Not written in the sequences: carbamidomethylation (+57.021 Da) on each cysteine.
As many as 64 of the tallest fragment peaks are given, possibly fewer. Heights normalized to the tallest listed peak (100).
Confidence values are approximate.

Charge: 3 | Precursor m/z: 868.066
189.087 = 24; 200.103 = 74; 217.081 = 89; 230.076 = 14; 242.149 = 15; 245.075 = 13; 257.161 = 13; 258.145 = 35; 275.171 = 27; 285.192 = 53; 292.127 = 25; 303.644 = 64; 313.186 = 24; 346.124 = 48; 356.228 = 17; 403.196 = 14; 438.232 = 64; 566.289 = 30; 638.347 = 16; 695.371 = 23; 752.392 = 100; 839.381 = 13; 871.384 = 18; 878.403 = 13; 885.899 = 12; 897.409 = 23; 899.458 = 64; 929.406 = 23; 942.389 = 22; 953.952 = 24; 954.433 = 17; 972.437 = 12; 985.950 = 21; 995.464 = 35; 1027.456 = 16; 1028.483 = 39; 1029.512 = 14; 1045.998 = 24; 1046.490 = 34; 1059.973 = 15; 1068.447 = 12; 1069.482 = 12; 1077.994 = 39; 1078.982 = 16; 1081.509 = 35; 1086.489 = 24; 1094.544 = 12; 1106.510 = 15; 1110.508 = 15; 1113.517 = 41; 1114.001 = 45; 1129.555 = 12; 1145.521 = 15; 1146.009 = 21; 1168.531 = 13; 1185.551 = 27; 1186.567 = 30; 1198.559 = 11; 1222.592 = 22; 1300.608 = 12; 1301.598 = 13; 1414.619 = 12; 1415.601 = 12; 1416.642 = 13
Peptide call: AAGLATM[Oxidation]ISTMRPDIDNM[Oxidation]DEYVR
Certainty: 85%
PTMs: oxidation on M7 and oxidation on M18
Elemental formula: C107H176N30O39S3
Monoisotopic mass: 2601.1873 Da
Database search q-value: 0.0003
Stretches of unproven order: A1-G3, A5-M7, T10-D16, N17-D19, E20-R23
Assigned peaks:
- b3, 200.103
- y2-NH3, 257.161
- a4, 285.192
- b4, 313.186
- y4, 566.289
- y7-CH4SO, 878.403
- y14(2+), 885.899
- y15-CH4SO(2+), 897.409
- y15(2+), 929.406
- y7, 942.389
- y16-CH4SO(2+), 953.952
- y16(2+), 985.950
- b11-H2O, 1046.490
- y9-CH4SO, 1106.510
- y19(2+), 1145.521
- precursor(2+), 1301.598

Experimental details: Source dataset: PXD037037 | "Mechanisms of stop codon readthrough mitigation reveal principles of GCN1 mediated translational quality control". The study's record names Caenorhabditis elegans and Homo sapiens. Digest: trypsin. MS/MS on Q Exactive HF, fragmentation by HCD.